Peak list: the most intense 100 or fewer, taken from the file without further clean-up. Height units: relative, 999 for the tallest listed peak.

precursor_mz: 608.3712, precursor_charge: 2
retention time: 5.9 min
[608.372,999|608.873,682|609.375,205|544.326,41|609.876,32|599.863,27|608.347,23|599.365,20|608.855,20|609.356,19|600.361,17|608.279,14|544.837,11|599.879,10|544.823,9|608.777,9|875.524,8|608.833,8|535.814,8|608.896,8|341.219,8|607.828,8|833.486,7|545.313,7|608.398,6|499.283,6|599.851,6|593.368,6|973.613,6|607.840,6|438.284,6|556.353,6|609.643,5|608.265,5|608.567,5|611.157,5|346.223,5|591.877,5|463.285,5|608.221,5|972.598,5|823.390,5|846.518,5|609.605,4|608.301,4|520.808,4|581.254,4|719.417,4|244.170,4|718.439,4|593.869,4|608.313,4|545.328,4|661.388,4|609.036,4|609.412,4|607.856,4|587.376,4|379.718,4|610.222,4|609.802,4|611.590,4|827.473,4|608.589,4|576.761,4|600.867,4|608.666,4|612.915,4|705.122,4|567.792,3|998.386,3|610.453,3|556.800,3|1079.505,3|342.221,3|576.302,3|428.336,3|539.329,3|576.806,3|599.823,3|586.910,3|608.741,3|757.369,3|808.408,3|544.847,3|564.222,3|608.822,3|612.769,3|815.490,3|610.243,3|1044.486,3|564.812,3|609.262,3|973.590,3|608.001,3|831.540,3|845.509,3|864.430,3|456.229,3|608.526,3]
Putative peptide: SRKLAYRPPK (prob. 0.99)
Mods: none
Chemical formula: C55H94N18O13
Theoretical neutral mass: 1214.7248 Da
Precursor error: +2.5 ppm
Share of listed intensity explained: 45%
Bonds covered: 5 of 9
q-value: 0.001
Protein: Cytochrome c1, heme protein, mitochondrial (Cyc1, Q9D0M3)
Species: Mus musculus
Stretches of unproven order: S1-R2, K3-A5, P9-K10
Peak annotations: y2 = 244.17 | y3 = 341.22 | y8 = 972.60 | b5 = 556.35 | b6 = 719.42 | b7 = 875.52 | y7-NH3 = 827.47 | b5-NH3 = 539.33 | parent-H2O++ = 599.37 | parent-NH3++ = 599.85 | parent++ = 608.37 | y3 13C = 342.22 | parent-H2O++ 13C = 599.86 | parent-H2O++ 13C2 = 600.36 | parent-H2O++ 13C3 = 600.87

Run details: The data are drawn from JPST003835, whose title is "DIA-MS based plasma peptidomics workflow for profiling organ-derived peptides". The sample was prepared from Mus musculus. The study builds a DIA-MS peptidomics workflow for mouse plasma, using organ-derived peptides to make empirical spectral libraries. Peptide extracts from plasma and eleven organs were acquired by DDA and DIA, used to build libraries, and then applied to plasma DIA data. Protease digestion: not performed. Which instrument? timsTOF HT.